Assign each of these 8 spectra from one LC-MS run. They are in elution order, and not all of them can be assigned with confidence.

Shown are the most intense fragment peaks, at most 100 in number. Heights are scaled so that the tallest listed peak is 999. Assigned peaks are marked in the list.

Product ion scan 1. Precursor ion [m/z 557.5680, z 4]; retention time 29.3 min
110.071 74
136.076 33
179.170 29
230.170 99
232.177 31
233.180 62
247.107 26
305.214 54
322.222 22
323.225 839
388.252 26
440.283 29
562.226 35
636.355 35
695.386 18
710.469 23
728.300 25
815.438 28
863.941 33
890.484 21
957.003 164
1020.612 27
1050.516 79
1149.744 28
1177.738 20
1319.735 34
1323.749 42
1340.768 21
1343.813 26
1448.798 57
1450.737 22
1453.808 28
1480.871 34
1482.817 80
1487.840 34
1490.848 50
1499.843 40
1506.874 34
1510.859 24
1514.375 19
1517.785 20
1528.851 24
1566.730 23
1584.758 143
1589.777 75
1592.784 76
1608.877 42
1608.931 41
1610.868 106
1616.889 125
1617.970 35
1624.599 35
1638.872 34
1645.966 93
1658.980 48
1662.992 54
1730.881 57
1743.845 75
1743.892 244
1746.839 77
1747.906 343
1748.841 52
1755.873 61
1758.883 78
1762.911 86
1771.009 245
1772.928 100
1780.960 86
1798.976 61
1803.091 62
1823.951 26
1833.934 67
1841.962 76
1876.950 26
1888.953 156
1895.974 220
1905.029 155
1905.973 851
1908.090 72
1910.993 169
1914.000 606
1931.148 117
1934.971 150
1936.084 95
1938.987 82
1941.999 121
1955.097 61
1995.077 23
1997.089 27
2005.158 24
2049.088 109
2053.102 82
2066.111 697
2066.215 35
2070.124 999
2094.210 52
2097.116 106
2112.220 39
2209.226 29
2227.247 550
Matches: unidentified
Measured neutral mass: 2226.243 Da

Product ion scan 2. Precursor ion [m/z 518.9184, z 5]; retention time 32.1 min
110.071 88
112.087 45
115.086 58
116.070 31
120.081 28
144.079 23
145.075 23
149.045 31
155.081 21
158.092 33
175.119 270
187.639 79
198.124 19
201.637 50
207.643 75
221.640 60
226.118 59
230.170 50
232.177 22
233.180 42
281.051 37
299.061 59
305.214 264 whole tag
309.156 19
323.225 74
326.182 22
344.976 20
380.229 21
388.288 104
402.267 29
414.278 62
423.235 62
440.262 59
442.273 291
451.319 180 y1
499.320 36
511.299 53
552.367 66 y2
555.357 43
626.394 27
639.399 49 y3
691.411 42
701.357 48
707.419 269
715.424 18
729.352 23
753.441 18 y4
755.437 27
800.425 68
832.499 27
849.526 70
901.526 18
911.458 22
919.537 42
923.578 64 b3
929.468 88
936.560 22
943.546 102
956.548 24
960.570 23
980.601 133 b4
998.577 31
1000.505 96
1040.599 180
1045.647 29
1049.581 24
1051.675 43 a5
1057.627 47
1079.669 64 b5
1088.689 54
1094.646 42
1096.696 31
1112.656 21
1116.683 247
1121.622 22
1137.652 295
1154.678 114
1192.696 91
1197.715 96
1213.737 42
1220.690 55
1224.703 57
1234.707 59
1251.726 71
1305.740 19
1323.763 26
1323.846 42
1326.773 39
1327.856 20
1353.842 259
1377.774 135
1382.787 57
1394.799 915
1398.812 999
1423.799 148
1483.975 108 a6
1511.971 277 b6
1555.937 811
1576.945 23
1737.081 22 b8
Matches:
1. [TMTpro]-K[TMTpro]ADGVK[TMTpro]PQTNSTK[TMTpro] [fairly high, 90%]
Matched intensity: 13%
Measured neutral mass: 2589.556 Da
Order taken from the database: K1-D3, P7-Q8

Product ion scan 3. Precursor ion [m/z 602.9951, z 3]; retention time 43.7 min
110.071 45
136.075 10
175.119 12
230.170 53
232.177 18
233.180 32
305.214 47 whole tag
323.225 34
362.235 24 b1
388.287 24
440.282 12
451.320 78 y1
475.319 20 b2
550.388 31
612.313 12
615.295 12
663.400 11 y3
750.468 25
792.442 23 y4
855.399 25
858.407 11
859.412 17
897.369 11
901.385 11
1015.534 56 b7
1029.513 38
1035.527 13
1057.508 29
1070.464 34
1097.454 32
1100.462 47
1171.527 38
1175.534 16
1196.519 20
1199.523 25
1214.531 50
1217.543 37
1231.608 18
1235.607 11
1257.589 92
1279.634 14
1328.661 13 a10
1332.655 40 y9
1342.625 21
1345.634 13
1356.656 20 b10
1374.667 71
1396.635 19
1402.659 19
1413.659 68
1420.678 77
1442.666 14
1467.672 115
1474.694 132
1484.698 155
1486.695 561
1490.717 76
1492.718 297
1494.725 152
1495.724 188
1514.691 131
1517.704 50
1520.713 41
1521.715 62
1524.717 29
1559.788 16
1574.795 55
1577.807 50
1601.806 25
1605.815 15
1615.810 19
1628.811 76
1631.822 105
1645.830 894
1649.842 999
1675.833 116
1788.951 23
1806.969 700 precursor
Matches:
1. [TMTpro]-GLQGPEEEDPK[TMTpro] [very low, 35%]
Measured neutral mass: 1805.963 Da

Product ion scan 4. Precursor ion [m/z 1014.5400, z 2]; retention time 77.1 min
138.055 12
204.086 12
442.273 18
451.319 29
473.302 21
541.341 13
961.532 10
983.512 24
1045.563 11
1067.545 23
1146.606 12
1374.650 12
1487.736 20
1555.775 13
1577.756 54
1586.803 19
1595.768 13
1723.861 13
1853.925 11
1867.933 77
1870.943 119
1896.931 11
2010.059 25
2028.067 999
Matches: unassigned
Measured neutral mass: 2027.065 Da

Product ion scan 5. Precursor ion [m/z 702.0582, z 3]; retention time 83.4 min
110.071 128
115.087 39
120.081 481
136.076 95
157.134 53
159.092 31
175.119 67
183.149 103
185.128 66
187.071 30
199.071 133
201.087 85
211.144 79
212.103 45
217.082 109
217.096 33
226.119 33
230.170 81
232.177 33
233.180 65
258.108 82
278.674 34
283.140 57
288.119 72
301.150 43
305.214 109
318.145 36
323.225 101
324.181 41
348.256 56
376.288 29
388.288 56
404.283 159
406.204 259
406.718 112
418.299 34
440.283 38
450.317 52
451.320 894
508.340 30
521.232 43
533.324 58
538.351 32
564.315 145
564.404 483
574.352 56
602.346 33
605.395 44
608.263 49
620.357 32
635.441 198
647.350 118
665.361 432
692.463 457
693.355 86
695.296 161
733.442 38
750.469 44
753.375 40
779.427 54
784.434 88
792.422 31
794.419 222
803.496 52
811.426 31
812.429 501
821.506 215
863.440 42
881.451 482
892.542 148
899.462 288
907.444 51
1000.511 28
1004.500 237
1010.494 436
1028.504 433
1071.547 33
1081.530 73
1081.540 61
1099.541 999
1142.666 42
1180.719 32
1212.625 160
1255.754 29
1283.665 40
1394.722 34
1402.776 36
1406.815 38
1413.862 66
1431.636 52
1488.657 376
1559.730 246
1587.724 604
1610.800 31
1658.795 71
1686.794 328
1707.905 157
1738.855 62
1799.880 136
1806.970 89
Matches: unidentified
Measured neutral mass: 2103.153 Da

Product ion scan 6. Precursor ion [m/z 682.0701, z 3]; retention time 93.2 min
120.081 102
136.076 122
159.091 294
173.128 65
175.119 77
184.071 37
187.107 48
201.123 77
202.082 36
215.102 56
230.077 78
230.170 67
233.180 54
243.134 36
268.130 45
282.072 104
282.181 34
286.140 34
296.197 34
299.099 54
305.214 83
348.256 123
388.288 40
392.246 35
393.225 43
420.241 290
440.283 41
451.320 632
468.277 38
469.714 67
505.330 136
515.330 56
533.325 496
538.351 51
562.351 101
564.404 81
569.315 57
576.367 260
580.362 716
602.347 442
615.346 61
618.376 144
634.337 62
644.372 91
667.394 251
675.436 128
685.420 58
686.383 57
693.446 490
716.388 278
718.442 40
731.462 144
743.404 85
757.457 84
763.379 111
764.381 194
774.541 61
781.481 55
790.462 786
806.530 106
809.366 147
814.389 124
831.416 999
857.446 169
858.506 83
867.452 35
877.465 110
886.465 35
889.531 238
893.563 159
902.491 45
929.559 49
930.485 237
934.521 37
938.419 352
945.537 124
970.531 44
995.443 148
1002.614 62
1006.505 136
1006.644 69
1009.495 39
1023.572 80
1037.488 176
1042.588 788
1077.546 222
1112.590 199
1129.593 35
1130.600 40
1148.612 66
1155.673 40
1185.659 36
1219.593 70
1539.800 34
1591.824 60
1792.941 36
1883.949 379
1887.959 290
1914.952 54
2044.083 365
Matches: none found
Measured neutral mass: 2043.188 Da

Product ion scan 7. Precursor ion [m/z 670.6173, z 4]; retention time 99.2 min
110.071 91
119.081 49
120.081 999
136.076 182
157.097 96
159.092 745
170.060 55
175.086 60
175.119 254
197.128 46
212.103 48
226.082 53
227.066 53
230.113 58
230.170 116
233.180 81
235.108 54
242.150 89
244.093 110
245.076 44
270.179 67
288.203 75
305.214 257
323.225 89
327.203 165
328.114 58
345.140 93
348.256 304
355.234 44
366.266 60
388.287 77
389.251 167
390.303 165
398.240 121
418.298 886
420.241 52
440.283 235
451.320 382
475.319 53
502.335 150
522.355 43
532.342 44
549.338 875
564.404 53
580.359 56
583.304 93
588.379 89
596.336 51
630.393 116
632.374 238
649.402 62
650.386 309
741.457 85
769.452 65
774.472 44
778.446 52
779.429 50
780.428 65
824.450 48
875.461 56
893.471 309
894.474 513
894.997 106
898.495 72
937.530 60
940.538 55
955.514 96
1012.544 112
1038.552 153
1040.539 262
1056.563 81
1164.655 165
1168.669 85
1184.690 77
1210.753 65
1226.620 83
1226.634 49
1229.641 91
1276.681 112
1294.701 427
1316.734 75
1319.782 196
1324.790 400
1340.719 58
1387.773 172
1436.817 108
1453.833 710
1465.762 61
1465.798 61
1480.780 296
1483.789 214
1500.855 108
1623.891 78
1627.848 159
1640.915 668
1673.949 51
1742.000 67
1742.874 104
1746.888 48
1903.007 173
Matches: no peptide assigned
Measured neutral mass: 2678.440 Da

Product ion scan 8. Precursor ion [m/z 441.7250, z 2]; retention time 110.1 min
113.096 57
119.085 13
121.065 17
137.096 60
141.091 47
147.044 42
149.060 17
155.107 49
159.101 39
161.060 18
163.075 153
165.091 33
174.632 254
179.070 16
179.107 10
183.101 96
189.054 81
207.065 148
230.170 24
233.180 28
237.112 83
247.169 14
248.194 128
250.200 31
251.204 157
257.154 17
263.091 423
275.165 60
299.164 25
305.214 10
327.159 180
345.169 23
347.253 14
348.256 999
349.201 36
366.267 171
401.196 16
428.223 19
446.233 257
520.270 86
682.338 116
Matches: no peptide assigned
Measured neutral mass: 881.435 Da

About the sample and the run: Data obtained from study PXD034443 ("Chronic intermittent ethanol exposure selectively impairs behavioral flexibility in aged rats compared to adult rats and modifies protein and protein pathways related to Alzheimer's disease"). The sample was taken from Rattus norvegicus. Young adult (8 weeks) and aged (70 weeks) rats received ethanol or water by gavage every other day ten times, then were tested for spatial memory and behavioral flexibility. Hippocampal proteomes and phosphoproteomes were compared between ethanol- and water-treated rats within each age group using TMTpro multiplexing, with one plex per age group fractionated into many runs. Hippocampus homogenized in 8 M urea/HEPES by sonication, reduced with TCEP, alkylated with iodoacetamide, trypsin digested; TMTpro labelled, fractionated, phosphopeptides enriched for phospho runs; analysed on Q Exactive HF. Sample conditions: material: hippocampus; time: aged (70 weeks old at start); tmt mix: ethanol gavage and water gavage rats; fraction: 17. The proteins had been digested by trypsin. The peptides were measured on Q Exactive HF.